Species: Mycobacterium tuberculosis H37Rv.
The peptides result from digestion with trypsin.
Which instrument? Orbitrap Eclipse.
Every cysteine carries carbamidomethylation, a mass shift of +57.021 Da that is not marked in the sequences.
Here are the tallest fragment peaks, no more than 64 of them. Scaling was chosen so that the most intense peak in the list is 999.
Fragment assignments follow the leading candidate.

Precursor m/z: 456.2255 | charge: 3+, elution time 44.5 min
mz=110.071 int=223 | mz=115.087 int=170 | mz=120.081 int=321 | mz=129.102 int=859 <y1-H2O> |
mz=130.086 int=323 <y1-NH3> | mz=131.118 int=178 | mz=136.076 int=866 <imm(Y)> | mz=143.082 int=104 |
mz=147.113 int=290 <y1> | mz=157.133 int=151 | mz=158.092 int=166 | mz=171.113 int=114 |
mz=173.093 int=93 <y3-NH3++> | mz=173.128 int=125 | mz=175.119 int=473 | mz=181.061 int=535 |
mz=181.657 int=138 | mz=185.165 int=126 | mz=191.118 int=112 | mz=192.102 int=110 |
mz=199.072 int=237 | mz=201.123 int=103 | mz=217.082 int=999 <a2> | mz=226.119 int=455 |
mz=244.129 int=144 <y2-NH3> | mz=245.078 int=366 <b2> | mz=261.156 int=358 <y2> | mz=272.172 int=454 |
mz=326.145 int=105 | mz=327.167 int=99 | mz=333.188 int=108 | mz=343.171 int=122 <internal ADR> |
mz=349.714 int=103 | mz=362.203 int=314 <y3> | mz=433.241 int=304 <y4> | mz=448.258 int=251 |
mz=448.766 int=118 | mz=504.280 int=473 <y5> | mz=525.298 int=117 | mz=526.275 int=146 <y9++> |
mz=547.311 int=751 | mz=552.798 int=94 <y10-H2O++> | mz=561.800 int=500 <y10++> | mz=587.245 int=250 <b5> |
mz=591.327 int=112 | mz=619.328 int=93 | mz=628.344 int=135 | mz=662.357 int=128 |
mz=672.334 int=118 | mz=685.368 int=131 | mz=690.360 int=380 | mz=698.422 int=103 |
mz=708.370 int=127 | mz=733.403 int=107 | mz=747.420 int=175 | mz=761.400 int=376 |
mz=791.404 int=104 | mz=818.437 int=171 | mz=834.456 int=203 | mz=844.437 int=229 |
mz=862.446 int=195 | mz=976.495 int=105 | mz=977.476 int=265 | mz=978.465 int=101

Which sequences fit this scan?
{"DEADRLYAATNK": "99%"}

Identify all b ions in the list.
b2 and b5.

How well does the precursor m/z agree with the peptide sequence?
Against the calculated m/z of 456.2248, the error is +1.6 ppm.

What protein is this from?
Probable transcriptional regulatory protein (Probably TetR-family) (Rv3295, P96900), residues 66 to 77.

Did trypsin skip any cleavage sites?
After R5; 1 in total.